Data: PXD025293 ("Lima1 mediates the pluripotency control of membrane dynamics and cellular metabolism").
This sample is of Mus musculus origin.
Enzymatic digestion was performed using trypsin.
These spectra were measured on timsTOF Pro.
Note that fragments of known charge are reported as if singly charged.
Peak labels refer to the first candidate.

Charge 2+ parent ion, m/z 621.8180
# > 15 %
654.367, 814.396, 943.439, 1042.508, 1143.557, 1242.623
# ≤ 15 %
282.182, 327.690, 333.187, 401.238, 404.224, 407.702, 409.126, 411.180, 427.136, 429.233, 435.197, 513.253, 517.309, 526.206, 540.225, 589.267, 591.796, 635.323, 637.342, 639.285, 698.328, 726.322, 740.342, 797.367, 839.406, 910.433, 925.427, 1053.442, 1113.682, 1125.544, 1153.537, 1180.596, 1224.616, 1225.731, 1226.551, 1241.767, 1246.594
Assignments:
b(3)-18	282.182
y(6)^2+	327.690
y(3)	333.187
a(4)	401.238
y(4)	404.224
y(7)^2+	407.702
int EC[Carbamidomethyl]H-18	409.126
int C[Carbamidomethyl]HI	411.180
int EC[Carbamidomethyl]H	427.136
b(4)	429.233
y(5)	517.309
int VEC[Carbamidomethyl]H	526.206
int EC[Carbamidomethyl]HI	540.225
b(5)	589.267
y(6)-17	637.342
y(6)	654.367
a(6)	698.328
b(6)	726.322
y(7)-17	797.367
y(7)	814.396
b(7)	839.406
y(8)-18	925.427
y(8)	943.439
y(9)	1042.508
y(10)-18	1125.544
y(10)	1143.557
precursor	1242.623
Proposed peptide: VTVEC[Carbamidomethyl]HIAGTR
Posterior probability: 99%
Other candidates: nothing close
Elemental formula: C51H87N17O17S | Calculated monoisotopic mass: 1241.6187 Da | Precursor mass error: +2.2 ppm | Intensity explained: 88% | Bond coverage: 8 of 10 | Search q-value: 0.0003 | Organism: Mus musculus | Measured neutral mass: 1241.621 Da | Termini: one end was not made by the enzyme | Order not fixed by the main ion series: G9-R11